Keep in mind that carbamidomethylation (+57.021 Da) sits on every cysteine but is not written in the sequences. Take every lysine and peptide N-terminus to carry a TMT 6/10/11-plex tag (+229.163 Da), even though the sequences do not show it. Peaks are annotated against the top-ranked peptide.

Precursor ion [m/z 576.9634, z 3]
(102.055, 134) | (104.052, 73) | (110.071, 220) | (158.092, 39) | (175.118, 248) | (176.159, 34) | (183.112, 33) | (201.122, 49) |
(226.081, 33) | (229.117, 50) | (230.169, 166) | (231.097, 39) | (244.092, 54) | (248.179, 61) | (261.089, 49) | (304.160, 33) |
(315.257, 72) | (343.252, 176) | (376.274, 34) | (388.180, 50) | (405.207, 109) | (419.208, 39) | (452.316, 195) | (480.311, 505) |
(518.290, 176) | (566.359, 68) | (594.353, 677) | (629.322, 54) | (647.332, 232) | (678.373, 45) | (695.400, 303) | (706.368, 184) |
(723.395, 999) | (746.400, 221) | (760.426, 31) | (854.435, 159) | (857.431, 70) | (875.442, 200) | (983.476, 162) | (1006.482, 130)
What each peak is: [(175.118, "y(1)"), (304.160, "y(2)"), (405.207, "y(3)"), (518.290, "y(4)"), (647.332, "y(5)"), (746.400, "y(6)"), (875.442, "y(7)"), (1006.482, "y(8)"), (343.252, "b(1)"), (480.311, "b(2)"), (594.353, "b(3)"), (723.395, "b(4)"), (854.435, "b(5)"), (983.476, "b(6)"), (158.092, "y(1)-NH3"), (388.180, "y(3)-NH3"), (629.322, "y(5)-H2O"), (857.431, "y(7)-H2O"), (706.368, "b(4)-NH3"), (419.208, "b(5)-NH3²⁺"), (315.257, "a(1)"), (452.316, "a(2)"), (566.359, "a(3)"), (695.400, "a(4)"), (201.122, "int EV-CO"), (226.081, "int NE-H2O"), (229.117, "int EV"), (231.097, "int TE"), (244.092, "int NE"), (261.089, "int EM"), (102.055, "E immonium"), (104.052, "M immonium"), (110.071, "H immonium"), (230.169, "tag ion")]
First choice: LHNEMEVELTER
Match confidence: 99%
Formula: C70[13C]4H122N19[15N]O25S; Mass error: -1.8 ppm; Share of listed intensity explained: 96%; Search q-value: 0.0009; Measured neutral mass: 1727.868 Da

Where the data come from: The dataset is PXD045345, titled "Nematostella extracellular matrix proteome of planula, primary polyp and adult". Source organism: Nematostella vectensis. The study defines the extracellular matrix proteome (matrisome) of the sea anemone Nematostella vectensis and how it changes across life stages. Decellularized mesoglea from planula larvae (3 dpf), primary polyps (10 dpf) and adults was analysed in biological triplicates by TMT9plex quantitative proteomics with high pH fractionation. Sample details: material: decellularized mesoglea (extracellular matrix). The peptides come from proteins digested with trypsin. These spectra were measured on Q Exactive.